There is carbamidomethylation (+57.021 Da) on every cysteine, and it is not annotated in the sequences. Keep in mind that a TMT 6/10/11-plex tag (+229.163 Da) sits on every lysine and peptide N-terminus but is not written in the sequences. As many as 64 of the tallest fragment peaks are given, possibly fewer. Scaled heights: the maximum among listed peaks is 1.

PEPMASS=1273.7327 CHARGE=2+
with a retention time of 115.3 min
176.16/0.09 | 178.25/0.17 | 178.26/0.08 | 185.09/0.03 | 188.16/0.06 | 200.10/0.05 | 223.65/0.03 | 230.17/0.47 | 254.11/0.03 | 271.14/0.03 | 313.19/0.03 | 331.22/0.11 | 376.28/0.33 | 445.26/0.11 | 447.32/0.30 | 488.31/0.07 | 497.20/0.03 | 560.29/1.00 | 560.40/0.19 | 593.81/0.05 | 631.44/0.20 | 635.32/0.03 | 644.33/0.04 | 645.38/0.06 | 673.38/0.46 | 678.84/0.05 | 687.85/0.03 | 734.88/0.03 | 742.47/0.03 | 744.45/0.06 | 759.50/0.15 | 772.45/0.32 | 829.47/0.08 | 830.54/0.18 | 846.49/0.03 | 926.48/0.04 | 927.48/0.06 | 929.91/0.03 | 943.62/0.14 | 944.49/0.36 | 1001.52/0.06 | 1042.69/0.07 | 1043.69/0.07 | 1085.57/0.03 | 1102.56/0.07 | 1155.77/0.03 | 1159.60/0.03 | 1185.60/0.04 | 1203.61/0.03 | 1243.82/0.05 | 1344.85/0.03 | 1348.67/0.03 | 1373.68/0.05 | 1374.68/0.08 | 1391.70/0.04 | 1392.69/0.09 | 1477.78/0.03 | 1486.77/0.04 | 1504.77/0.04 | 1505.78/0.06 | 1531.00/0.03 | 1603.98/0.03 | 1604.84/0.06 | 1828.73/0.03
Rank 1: TNDLVGDGTTTSIVLAQALAK - very high
Modified residues: only the fixed ones
Molecular formula: C105[13C]8H194N26[15N]2O37
From protein: 60 kDa chaperonin (Dhaf_0735, B8FW13)
Precursor neutral mass: 2545.451 Da
Order not fixed by the main ion series: T11-S12
Matched peaks: internal AQ (200.10), tag ion (230.17), internal AQA (271.14), internal LAQ (313.19), b(1) (331.22), y(1) (376.28), b(2) (445.26), y(2) (447.32), b(3) (560.29), y(3) (560.40), y(4) (631.44), a(4) (645.38), b(4) (673.38), y(5)-NH3 (742.47), a(5) (744.45), y(5) (759.50), b(5) (772.45), b(6) (829.47), y(6) (830.54), b(7)-H2O (926.48), b(7)-NH3 (927.48), y(7) (943.62), b(7) (944.49), b(8) (1001.52), y(8) (1042.69), y(8) 13C (1043.69), b(9) (1102.56), y(9) (1155.77), b(10)-H2O (1185.60), b(10) (1203.61), b(12)-H2O (1373.68), b(12)-H2O 13C (1374.68), b(12) (1391.70), b(13)-H2O (1486.77), b(13) (1504.77), b(13) 13C (1505.78)

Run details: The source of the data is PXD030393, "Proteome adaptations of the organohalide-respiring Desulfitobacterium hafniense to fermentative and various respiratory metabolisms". The biological material was derived from Desulfitobacterium hafniense DCB-2. Sample conditions: strain: DCB-2; material: cells; extract: OFF-Gel peptide fraction; fraction: 01. Protein cleavage by trypsin. Fragmentation: HCD; instrument: Orbitrap Fusion Lumos.